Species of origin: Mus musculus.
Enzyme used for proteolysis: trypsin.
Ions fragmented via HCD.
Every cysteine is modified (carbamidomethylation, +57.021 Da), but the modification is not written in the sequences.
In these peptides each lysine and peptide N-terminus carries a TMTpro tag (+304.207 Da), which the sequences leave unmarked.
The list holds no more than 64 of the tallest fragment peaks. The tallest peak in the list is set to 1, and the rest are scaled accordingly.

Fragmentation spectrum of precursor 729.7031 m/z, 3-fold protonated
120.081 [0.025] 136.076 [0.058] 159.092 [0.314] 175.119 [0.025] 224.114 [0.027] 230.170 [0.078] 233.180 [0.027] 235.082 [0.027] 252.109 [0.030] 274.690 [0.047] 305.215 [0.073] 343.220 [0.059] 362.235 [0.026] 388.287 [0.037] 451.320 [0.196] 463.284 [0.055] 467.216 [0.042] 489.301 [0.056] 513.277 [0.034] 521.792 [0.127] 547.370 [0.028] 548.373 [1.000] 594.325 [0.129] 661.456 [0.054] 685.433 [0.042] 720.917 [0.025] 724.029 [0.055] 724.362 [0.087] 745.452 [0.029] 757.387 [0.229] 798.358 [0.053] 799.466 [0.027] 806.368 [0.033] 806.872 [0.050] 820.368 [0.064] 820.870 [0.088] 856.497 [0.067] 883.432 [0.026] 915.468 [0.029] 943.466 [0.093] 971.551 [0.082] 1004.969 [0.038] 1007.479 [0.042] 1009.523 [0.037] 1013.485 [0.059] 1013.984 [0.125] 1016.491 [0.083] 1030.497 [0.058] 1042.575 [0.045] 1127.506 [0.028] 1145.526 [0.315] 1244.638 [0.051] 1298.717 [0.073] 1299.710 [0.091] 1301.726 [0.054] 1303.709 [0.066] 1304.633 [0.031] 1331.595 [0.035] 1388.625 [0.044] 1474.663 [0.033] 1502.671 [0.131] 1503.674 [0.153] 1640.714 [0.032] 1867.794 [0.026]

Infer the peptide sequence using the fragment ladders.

The neutral mass of the precursor (m/z 729.7031, 3+) is 2186.087 Da.

y ions in order from the C-terminus, measured from water plus a proton (19.018):
y1 451.320: +432.302 = K(+304.21)
y2 548.373: +97.053 = P
y3 685.433: +137.060 = H
y5 856.497: +171.064 = a gap that could be G + N
y6 1042.575: +186.078 = W
y8 1244.638: +202.063 = a gap that could be A + M, or D + S
How far from the last y ion to MH+? 942.46 = a gap, left open

The b series is read from the N-terminus and starts from a proton (1.007):
b1 362.235: +361.228 = G with the terminal +304.21
b2 463.284: +101.049 = T
b3 594.325: +131.041 = M
b4 757.387: +163.062 = Y
b5 943.466: +186.079 = W
b6 1030.497: +87.031 = S
b7 1145.526: +115.029 = D
b8 1331.595: +186.069 = W
b9 1388.625: +57.030 = G
b10 1502.671: +114.046 = N
Last b ion to MH+ minus water: 666.41 = a gap, left open

The match is GTMYWSDWGNHPK (calculated mass 2186.086 Da).

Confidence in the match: 0.99
Assignments: 136.08 -> immonium Y, 159.09 -> immonium W, 224.11 -> int. NH-CO, 252.11 -> int. NH, 274.69 -> y2^2, 305.22 -> cleaved tag, 343.22 -> y3^2, 362.24 -> b1, 451.32 -> y1, 463.28 -> b2, 513.28 -> y6-NH3^2, 521.79 -> y6^2, 548.37 -> y2, 594.33 -> b3, 685.43 -> y3, 724.03 -> p-NH3^3, 724.36 -> p-NH3^3 13C, 757.39 -> b4, 820.37 -> b11^2, 820.87 -> b11^2 13C, 856.50 -> y5, 915.47 -> a5, 943.47 -> b5, 1030.50 -> b6, 1042.58 -> y6, 1127.51 -> b7-H2O, 1145.53 -> b7, 1244.64 -> y8, 1331.60 -> b8, 1388.63 -> b9, 1502.67 -> b10, 1503.67 -> b10 13C